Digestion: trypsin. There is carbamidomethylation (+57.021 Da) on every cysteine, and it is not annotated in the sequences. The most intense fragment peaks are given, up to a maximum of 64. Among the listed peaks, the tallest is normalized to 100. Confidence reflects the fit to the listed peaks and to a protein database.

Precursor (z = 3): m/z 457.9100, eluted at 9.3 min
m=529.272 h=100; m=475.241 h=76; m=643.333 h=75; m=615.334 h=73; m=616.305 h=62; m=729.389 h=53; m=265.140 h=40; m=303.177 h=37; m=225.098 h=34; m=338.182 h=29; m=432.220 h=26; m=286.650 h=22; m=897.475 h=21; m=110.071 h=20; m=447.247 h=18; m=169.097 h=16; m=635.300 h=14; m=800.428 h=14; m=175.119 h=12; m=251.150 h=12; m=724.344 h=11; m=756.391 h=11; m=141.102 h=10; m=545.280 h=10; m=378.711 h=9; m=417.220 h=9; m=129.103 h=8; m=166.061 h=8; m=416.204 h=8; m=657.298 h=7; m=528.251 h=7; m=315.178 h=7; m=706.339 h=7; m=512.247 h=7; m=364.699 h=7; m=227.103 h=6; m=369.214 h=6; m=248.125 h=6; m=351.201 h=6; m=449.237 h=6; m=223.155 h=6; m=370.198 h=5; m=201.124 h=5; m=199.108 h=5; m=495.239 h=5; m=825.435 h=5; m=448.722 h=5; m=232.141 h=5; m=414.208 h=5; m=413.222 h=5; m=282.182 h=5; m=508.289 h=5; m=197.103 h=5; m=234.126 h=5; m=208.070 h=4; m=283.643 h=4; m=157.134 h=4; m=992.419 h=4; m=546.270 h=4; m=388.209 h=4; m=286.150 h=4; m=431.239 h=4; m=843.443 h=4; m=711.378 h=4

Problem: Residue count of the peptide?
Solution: Its length is 13 residues.

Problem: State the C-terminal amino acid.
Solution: Arginine (R)

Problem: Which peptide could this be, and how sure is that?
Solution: SHIHPALSPEAGR (0.99)

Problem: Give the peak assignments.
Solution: 175.12 -> y1 | 232.14 -> y2 | 303.18 -> y3 | 432.22 -> y4 | 529.27 -> y5 | 265.14 -> y5++ | 616.31 -> y6 | 729.39 -> y7 | 800.43 -> y8 | 897.48 -> y9 | 225.10 -> b2 | 338.18 -> b3 | 475.24 -> b4 | 286.65 -> b5++ | 643.33 -> b6 | 378.71 -> b7++ | 843.44 -> b8 | 286.15 -> y3-NH3 | 414.21 -> y4-H2O | 512.25 -> y5-NH3 | 711.38 -> y7-H2O | 825.44 -> b8-H2O | 413.22 -> b8-H2O++ | 197.10 -> a2 | 447.25 -> a4 | 615.33 -> a6 | 141.10 -> internal PA-CO | 169.10 -> internal PA | 199.11 -> internal PE-CO | 201.12 -> internal LS | 223.16 -> internal HI-CO | 227.10 -> internal PE | 251.15 -> internal HI | 282.18 -> internal PAL | 369.21 -> internal PALS | 388.21 -> internal HIH | 110.07 -> immonium H
Another precursor seems to contribute: RHSNASAISNNMDHFK [z=4] - 431.24 -> y3 | 495.24 -> b4 | 546.27 -> y4 | 724.34 -> b7 | 992.42 -> y8